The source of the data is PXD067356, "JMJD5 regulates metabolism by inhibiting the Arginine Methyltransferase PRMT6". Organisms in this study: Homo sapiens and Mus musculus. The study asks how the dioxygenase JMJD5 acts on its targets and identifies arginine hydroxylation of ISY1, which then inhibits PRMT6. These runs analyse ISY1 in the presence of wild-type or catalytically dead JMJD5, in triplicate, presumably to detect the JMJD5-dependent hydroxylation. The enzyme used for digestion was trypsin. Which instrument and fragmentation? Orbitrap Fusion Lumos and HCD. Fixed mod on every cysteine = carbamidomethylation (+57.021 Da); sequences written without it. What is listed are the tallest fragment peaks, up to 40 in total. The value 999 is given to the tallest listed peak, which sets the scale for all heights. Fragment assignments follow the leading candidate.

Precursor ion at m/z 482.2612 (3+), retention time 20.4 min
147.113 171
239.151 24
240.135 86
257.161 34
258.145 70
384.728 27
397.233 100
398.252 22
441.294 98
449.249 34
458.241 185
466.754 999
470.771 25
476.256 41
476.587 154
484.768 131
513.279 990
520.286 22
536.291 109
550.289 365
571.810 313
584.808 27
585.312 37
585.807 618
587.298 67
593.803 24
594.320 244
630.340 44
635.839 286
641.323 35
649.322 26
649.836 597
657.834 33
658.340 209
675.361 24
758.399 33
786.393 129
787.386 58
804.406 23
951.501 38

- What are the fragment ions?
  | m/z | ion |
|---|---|
| 147.11 | y1 |
| 466.75 | y8^2 |
| 398.25 | b3 |
| 513.28 | b4 |
| 384.73 | b6^2 |
| 449.25 | b7^2 |
| 484.77 | b8^2 |
| 550.29 | b9^2 |
| 585.81 | b10^2 |
| 649.84 | b11^2 |
| 257.16 | y2-18 |
| 258.15 | y2-17 |
| 458.24 | y8-17^2 |
| 593.80 | y10-17^2 |
| 657.83 | y11-17^2 |
| 951.50 | b8-17 |
| 641.32 | b11-17^2 |
| 476.26 | precursor-18^3 |
| 476.59 | precursor-17^3 |

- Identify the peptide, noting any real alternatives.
  * LQRDVREAMAQK (very strong, 99%)

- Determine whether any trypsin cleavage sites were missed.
  Missed after R3 and R6; count 2.

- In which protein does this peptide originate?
  Liprin-alpha-1 (PPFIA1, Q13136, Homo sapiens), residues 304 to 315.

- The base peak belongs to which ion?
  m/z 466.754 represents y8^2, namely the last 8 residues (VREAMAQK), charge 2+.